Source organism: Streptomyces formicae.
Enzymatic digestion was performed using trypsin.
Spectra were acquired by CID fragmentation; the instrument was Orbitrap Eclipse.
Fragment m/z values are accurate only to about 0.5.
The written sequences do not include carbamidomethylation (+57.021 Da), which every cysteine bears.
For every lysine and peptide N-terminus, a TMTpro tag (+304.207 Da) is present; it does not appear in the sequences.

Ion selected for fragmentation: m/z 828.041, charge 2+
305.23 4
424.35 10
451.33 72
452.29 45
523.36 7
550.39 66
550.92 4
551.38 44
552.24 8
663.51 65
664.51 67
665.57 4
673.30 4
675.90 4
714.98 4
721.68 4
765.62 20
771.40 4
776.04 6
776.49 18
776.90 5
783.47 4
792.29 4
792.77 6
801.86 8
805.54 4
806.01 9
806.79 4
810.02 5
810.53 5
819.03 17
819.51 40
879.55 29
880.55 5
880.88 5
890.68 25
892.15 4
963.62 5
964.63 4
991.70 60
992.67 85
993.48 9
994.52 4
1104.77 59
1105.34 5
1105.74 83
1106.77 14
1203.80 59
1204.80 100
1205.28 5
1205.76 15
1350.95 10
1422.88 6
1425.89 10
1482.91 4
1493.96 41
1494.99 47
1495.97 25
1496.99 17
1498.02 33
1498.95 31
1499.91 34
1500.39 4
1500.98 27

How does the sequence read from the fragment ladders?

Neutral precursor mass: 1654.067 Da, from m/z 828.041 at charge 2+.

Stepping through the y ions from the C-terminus, beginning from water plus a proton (19.018):
y1 451.33: +432.31 = K(+304.21)
y2 550.39: +99.06 = V
y3 663.51: +113.12 = L/I
y4 776.49: +112.98 = L/I
y5 890.68: +114.19 = N
y6 991.70: +101.02 = T
y7 1104.77: +113.07 = L/I
y8 1203.80: +99.03 = V
Step from the last y ion to MH+: 451.27 = F with the terminal +304.21

Start at 1.007 (a proton) and follow the b series from the N-terminus:
b ion 664.51: +663.50 = unidentified residues
b ion 765.62: +101.11 = T
b ion 879.55: +113.93 = N
b ion 992.67: +113.12 = L/I
b ion 1105.74: +113.07 = L/I
b ion 1204.80: +99.06 = V
MH+ - H2O - last b ion: 432.26 = K(+304.21)

Spectrum assigned to FVITNIIVK (calc. 1654.068 Da). The mass differences alone cannot distinguish L from I.

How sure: 99%
Peak identities: 424.35 a1, 451.33 y1, 523.36 a2, 550.39 y2, 663.51 y3, 664.51 b3, 665.57 b3 isotope, 765.62 b4, 776.49 y4, 819.51 p-H2O^2, 879.55 b5, 880.55 b5 isotope, 890.68 y5, 991.70 y6, 992.67 b6, 993.48 b6 isotope, 1104.77 y7, 1105.74 b7, 1106.77 b7 isotope, 1203.80 y8, 1204.80 b8